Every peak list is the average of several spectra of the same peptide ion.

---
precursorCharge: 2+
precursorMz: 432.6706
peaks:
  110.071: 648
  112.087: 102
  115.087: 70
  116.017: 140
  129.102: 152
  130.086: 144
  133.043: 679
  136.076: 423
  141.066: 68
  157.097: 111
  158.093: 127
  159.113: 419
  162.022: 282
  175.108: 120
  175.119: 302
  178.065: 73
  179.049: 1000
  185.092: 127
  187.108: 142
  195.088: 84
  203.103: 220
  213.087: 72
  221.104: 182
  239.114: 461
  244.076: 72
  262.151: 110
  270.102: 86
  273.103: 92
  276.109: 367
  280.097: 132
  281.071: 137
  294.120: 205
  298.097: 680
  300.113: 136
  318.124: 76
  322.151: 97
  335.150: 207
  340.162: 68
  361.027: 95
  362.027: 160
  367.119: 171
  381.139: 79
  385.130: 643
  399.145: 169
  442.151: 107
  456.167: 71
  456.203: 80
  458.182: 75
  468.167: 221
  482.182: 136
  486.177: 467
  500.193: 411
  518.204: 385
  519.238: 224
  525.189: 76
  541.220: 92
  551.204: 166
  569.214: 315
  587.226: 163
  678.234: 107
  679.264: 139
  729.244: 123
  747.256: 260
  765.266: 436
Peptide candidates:
- VSC(cam)HTTC(cam)	0.99
Mods: carbamidomethylation on C3 and carbamidomethylation on C7
Chemical formula: C32H53N11O13S2
Intensity explained: 45%
Backbone bonds with an ion: 5 of 6
Stretches of unproven order: H4-T5
Fragment ions:
  110.071 immonium H
  133.043 immonium C(cam)
  159.113 a2
  179.049 y1
  187.108 b2
  280.097 y2
  322.151 int. HTT-H2O
  340.162 int. HTT
  367.119 int. SC(cam)H-H2O
  381.139 int. C(cam)HT-H2O
  385.130 int. SC(cam)H
  399.145 int. C(cam)HT
  486.177 int. SC(cam)HT
  500.193 y4-H2O
  518.204 y4
  678.234 y5
  747.256 y6-H2O
  765.266 y6

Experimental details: Origin (species): Homo sapiens. Fragmentation technique: HCD.